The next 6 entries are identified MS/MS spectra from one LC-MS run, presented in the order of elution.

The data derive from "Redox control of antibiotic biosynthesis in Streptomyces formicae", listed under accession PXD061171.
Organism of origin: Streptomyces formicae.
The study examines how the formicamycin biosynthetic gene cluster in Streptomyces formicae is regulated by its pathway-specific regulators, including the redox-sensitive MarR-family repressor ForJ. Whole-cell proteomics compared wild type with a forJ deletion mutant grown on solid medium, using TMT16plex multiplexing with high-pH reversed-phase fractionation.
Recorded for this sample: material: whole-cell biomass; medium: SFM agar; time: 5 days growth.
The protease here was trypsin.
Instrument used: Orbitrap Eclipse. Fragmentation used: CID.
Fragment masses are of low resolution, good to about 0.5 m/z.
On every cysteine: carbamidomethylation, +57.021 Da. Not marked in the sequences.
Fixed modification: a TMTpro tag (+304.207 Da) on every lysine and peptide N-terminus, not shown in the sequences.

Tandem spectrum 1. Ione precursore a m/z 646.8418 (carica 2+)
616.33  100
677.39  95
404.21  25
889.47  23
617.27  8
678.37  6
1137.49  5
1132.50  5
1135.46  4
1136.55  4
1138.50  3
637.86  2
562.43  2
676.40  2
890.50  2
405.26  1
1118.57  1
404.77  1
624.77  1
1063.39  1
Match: GTVDPDGTAR
Certainty: high, 90%
Also possible: nothing close
Precursor mass error: -0.2 ppm | Order not fixed by the main ion series: G1-V3, P5-D6, G7-A9
Annotation: y4 at 404.21 | y6 at 616.33 | b3 at 562.43 | b4 at 677.39 | b6 at 889.47 | b9 at 1118.57 | precursor-H2O++ at 637.86 | y6 iso1 at 617.27 | b4 iso1 at 678.37 | b6 iso1 at 890.50

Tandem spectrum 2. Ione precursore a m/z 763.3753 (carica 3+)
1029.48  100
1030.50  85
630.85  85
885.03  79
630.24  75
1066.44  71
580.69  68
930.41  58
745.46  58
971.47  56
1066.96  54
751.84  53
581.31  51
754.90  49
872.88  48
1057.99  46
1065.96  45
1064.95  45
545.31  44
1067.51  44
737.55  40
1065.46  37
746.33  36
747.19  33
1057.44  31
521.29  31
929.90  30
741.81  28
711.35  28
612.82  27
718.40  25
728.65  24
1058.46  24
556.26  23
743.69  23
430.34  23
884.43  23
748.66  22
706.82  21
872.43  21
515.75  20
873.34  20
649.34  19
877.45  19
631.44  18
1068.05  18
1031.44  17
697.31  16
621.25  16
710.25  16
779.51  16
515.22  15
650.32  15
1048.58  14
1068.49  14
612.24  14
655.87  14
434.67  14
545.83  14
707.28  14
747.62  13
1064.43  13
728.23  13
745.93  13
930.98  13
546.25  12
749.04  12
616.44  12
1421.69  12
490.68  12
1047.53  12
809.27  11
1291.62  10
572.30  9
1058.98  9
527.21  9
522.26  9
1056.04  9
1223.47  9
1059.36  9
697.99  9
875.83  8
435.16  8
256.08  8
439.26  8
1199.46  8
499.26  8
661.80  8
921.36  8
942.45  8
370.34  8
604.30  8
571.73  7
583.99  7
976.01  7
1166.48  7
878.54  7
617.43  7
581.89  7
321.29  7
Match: TDGAVESTPEEHADDVRR
Certainty: very high, 99%
Also possible: nothing close
Precursor mass error: +1.7 ppm | Order not fixed by the main ion series: T1-D2, G3-A4, V5-E6, S7-T8, P9-E10, A13-D14, V16-R17
Annotation: y3 at 430.34 | y4 at 545.31 | y7++ at 434.67 | y8++ at 499.26 | y10 at 1223.47 | y10++ at 612.24 | y12++ at 706.82 | y16++ at 884.43 | b2 at 521.29 | b4 at 649.34 | b6 at 877.45 | b8 at 1065.46 | b10 at 1291.62 | b12++ at 779.51 | b14++ at 872.88 | b15++ at 930.41 | b17++ at 1057.99 | y4-H2O at 527.21 | b8-H2O at 1047.53 | b2 iso1 at 522.26 | b6 iso1 at 878.54

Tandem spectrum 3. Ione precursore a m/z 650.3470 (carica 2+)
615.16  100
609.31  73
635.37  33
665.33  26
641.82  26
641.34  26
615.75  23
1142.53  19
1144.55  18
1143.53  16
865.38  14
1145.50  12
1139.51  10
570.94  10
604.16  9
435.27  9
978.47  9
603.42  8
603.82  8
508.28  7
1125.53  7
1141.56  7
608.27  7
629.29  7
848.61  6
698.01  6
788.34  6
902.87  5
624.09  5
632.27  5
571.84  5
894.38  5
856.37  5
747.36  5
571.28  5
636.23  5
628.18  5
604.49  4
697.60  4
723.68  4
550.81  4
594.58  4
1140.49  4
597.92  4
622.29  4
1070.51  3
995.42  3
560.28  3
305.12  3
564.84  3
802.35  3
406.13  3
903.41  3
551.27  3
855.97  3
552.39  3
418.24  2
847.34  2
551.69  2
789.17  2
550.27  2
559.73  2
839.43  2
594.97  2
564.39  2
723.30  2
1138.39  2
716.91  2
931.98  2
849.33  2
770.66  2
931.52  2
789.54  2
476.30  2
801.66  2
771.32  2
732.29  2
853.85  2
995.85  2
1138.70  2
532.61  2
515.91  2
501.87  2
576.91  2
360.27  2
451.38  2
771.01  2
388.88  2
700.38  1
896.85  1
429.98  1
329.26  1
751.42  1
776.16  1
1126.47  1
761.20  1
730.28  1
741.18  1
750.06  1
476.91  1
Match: TGSDAELFR
Certainty: very high, 99%
Also possible: nothing close
Precursor mass error: +0.3 ppm | Order not fixed by the main ion series: G2-S3
Annotation: y4 at 564.39 | y5 at 635.37 | y8 at 894.38 | b3 at 550.27 | b4 at 665.33 | b6 at 865.38 | b7 at 978.47 | b8 at 1125.53 | y2-NH3 at 305.12 | y3-NH3 at 418.24 | b6-H2O at 847.34 | y3 or a2 at 435.27 | precursor-H2O++ at 641.34 | y5 iso1 at 636.23 | b8 iso1 at 1126.47

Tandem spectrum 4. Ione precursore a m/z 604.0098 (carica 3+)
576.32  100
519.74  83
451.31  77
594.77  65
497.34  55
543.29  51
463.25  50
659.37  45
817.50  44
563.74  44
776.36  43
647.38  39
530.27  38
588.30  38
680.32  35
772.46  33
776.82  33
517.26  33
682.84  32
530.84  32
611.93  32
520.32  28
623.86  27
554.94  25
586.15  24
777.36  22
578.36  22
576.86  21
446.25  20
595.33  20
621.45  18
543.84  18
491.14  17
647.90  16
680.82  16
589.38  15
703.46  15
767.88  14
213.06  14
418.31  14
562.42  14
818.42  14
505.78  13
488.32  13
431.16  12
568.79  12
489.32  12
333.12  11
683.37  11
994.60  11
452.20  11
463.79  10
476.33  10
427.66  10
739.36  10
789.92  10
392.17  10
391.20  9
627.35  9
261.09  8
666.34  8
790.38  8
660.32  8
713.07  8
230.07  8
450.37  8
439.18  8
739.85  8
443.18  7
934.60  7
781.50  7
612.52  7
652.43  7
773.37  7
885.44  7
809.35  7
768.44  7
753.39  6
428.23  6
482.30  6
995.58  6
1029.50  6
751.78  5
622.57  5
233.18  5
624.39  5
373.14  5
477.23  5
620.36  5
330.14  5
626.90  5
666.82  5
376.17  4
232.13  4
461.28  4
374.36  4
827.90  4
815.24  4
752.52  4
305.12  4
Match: HEPDAALLAAALTGR
Certainty: very high, 99%
Also possible: nothing close
Precursor mass error: +0.3 ppm | Order not fixed by the main ion series: H1-E2, P3-D4, G14-R15
Annotation: y2 at 232.13 | y3 at 333.12 | y4 at 446.25 | y5 at 517.26 | y6 at 588.30 | y7 at 659.37 | y7++ at 330.14 | y8 at 772.46 | y9 at 885.44 | y9++ at 443.18 | y13++ at 620.36 | b4++ at 392.17 | b5++ at 427.66 | b6++ at 463.25 | b7++ at 519.74 | b8++ at 576.32 | b9++ at 611.93 | b10++ at 647.38 | b11++ at 682.84 | b12++ at 739.36 | b13++ at 789.92 | a2 at 543.29 | y6 iso1 at 589.38 | y7 iso1 at 660.32 | y8 iso1 at 773.37

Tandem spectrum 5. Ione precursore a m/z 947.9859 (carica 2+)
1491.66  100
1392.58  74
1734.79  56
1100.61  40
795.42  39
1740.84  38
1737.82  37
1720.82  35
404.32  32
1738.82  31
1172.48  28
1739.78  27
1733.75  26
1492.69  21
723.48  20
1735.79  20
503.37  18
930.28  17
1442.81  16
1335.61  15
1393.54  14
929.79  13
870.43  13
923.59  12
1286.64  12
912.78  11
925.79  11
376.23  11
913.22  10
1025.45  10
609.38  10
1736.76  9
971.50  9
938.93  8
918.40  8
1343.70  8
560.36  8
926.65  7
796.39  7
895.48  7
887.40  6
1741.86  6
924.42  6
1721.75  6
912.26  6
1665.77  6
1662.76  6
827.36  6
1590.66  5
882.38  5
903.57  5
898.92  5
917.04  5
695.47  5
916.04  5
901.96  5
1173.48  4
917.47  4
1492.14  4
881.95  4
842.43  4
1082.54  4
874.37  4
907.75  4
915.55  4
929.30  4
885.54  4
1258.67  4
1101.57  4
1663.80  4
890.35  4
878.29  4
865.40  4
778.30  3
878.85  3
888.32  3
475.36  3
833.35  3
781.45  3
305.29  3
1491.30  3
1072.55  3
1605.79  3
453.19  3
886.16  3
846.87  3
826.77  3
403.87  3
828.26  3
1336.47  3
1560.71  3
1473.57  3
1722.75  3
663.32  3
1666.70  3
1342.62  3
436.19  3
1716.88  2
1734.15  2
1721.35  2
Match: VVGYFTEWGVYDR
Certainty: very high, 99%
Also possible: nothing close
Precursor mass error: -0.7 ppm | Order not fixed by the main ion series: none
Annotation: y3 at 453.19 | y5 at 609.38 | y6 at 795.42 | y8 at 1025.45 | y9 at 1172.48 | y10 at 1335.61 | y11 at 1392.58 | y12 at 1491.66 | b1 at 404.32 | b2 at 503.37 | b3 at 560.36 | b4 at 723.48 | b5 at 870.43 | b6 at 971.50 | b7 at 1100.61 | b8 at 1286.64 | b9 at 1343.70 | b10 at 1442.81 | b11 at 1605.79 | b12 at 1720.82 | y3-NH3 at 436.19 | y6-NH3 at 778.30 | b7-H2O at 1082.54 | a1 at 376.23 | a2 at 475.36 | a4 at 695.47 | a5 at 842.43 | a8 at 1258.67 | precursor-H2O++ at 938.93 | y6 iso1 at 796.39 | b7 iso1 at 1101.57 | y9 iso1 at 1173.48 | y10 iso1 at 1336.47 | y11 iso1 at 1393.54

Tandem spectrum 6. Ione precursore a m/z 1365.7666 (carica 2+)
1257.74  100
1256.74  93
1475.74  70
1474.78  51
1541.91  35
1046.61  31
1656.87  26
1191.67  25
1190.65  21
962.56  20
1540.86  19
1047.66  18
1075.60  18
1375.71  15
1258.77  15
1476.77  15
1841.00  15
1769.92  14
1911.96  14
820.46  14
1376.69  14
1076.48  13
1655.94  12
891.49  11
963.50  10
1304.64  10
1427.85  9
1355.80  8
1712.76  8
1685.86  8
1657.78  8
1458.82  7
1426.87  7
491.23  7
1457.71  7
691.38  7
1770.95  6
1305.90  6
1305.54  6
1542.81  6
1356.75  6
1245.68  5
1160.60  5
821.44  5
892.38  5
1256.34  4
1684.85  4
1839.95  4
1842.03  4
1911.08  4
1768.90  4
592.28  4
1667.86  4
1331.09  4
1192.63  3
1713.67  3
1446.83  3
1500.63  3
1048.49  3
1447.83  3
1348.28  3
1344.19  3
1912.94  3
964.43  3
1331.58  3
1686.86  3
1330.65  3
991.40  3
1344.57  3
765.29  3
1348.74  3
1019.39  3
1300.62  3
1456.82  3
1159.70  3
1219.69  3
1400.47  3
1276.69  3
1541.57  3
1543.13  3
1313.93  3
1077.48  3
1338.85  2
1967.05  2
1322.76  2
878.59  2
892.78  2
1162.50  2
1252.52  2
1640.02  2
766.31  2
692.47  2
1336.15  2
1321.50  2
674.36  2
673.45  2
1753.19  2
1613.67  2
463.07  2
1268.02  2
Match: WTVEAAIDNAVPLPAITASLFAR
Certainty: very high, 99%
Also possible: nothing close
Precursor mass error: +4.0 ppm | Order not fixed by the main ion series: P14-A15, T17-R23
Annotation: y7 at 765.29 | y8 at 878.59 | y10 at 1046.61 | y11 at 1159.70 | y12 at 1256.74 | y13 at 1355.80 | y14 at 1426.87 | y15 at 1540.86 | y16 at 1655.94 | y18 at 1839.95 | y19 at 1911.08 | b1 at 491.23 | b2 at 592.28 | b3 at 691.38 | b4 at 820.46 | b5 at 891.49 | b6 at 962.56 | b7 at 1075.60 | b8 at 1190.65 | b9 at 1304.64 | b10 at 1375.71 | b11 at 1474.78 | b13 at 1684.85 | y13-NH3 at 1338.85 | b3-H2O at 673.45 | b11-H2O at 1456.82 | b11-NH3 at 1457.71 | b13-NH3 at 1667.86 | a9 at 1276.69 | a11 at 1446.83 | a13 at 1656.87 | b3 iso1 at 692.47 | b4 iso1 at 821.44 | b5 iso1 at 892.38 | b6 iso1 at 963.50 | b7 iso1 at 1076.48 | b9 iso1 at 1305.54 | b10 iso1 at 1376.69 | b11-NH3 iso1 at 1458.82